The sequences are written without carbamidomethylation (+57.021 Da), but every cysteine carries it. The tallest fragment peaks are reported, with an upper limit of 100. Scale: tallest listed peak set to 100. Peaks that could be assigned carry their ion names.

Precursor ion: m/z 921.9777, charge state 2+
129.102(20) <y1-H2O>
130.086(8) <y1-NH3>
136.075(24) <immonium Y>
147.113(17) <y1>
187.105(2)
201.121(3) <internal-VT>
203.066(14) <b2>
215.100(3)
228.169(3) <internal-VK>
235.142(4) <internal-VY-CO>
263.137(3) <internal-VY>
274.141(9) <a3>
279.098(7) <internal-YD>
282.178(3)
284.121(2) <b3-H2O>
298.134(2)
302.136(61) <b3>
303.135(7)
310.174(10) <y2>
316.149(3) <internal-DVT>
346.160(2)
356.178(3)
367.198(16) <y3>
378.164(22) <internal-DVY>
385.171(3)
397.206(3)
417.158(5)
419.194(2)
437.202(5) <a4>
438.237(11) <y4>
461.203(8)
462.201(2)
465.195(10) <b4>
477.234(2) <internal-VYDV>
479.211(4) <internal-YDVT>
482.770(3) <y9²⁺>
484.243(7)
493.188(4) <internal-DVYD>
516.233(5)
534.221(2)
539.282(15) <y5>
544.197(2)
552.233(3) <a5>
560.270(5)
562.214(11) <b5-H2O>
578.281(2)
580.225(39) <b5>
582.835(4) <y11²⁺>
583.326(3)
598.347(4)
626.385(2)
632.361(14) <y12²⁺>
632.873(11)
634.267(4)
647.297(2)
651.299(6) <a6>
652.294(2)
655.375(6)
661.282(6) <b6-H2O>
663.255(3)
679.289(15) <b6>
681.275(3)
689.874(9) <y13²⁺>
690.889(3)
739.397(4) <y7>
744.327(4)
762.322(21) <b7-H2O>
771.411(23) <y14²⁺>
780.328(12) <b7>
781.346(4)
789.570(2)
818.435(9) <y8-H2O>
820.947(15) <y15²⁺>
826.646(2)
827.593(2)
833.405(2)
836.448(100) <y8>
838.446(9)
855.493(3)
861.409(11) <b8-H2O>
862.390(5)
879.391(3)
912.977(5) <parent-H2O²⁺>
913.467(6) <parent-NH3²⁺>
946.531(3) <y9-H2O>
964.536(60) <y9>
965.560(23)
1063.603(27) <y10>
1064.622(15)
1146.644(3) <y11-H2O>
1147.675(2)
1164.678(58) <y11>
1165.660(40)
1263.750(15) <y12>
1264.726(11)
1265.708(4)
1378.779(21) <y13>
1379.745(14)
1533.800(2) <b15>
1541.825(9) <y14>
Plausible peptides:
  SDVYDVTVKPSITAGYK 0.99
Cleavages seen: 14 of 16
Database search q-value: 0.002
Organism: Bacillus subtilis
Neutral mass: 1841.941 Da
Termini: one end was not made by the enzyme
Stretches of unproven order: S1-D2, S11-I12

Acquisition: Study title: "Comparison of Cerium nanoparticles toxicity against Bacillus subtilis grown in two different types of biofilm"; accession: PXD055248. Sample species: Bacillus subtilis. Proteins were digested with trypsin. Recorded on Q Exactive.